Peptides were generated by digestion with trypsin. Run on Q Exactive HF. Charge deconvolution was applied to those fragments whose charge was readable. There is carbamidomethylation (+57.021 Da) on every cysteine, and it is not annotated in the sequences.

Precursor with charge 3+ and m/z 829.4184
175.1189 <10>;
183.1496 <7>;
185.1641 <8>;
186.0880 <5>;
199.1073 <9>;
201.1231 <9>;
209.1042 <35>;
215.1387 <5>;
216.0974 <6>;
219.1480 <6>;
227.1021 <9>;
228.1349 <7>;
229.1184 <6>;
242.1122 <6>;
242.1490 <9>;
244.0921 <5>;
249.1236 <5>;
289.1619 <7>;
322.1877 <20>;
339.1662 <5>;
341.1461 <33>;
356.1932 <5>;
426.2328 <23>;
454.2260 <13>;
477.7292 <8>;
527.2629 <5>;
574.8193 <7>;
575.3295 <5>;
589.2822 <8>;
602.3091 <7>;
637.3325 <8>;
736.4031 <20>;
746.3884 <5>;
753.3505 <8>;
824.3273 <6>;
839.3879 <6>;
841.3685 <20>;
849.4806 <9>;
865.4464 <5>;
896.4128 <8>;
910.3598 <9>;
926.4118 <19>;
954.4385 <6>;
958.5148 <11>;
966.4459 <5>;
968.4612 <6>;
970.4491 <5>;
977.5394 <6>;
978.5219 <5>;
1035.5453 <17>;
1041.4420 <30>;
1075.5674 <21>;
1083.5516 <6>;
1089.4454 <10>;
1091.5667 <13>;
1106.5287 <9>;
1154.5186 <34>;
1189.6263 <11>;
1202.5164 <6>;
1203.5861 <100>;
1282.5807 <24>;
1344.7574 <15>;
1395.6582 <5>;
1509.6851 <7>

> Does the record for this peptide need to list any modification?
No reportable modification.

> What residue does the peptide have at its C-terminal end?
Residue: arginine (R).

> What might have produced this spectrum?
AHLLSDVIQNLQLDSSYYHNR [almost certain]

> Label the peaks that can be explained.
| m/z | ion |
|---|---|
| 175.1189 | y1 |
| 209.1042 | b2 |
| 289.1619 | y2 |
| 322.1877 | b3 |
| 356.1932 | int. IQN |
| 589.2822 | y4 |
| 637.3325 | b6 |
| 736.4031 | b7 |
| 839.3879 | y6 |
| 849.4806 | b8 |
| 926.4118 | y7 |
| 977.5394 | b9 |
| 1041.4420 | y8 |
| 1091.5667 | b10 |
| 1154.5186 | y9 |
| 1282.5807 | y10 |
| 1395.6582 | y11 |
| 1509.6851 | y12 |

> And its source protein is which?
m7GpppX diphosphatase (dcps, A0A8M1PGD6), residues 280 to 300.

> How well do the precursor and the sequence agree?
We calculate m/z 829.4189, so the error is -0.6 ppm.